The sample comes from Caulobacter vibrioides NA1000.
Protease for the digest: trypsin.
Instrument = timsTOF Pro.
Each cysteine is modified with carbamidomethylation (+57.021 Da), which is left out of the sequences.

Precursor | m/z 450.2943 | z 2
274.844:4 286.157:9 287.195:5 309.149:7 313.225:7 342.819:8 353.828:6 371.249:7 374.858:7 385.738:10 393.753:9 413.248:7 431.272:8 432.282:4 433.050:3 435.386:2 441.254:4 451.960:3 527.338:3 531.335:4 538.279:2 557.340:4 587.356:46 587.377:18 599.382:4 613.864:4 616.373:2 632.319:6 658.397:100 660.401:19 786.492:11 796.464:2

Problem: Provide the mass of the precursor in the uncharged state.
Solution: The value is 898.574 Da, the product of (m/z − 1.00728) and 2.

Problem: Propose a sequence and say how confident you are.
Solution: LKAGVAGKR
Estimated probability: 0.99

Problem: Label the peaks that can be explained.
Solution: 313.23 -> b3+; 393.75 -> y8++; 431.27 -> y4+; 587.36 -> y6+; 658.40 -> y7+; 786.49 -> y8+

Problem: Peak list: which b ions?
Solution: b3.